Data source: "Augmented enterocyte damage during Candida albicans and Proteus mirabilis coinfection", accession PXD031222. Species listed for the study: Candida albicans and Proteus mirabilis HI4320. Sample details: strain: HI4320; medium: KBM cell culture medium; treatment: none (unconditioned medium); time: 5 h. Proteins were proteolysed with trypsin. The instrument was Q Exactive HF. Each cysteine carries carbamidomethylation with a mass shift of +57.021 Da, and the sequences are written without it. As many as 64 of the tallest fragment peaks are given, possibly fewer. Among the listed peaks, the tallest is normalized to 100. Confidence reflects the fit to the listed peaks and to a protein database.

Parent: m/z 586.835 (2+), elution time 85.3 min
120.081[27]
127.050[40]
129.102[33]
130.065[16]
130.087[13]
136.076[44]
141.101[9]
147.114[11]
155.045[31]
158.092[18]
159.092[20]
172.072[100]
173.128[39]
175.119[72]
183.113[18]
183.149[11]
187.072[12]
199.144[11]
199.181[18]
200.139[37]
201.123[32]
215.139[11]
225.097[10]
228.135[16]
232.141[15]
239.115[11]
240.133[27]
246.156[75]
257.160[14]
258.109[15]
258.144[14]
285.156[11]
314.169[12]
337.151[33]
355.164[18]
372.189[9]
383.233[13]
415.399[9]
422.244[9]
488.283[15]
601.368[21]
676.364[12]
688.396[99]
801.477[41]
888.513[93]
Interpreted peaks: 155.05 (b2-NH3), 158.09 (y1-NH3), 172.07 (b2), 173.13 (IS-CO internal), 175.12 (y1), 183.11 (IS-H2O internal), 200.14 (NI-CO internal), 201.12 (IS internal), 228.14 (NI internal), 246.16 (y2), 257.16 (a3), 285.16 (b3), 314.17 (IEA internal), 355.16 (b4-NH3), 372.19 (b4), 488.28 (y4), 601.37 (y5), 688.40 (y6), 801.48 (y7), 888.51 (y8)
Ranked matches:
1. GNISISLIEAR | 0.99
Formula: C50H89N15O17
Bonds covered: 8 of 10
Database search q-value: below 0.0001
From protein: 2-octaprenyl-6-methoxyphenol hydroxylase (ubiH, B4F0P1)
Location: 25-35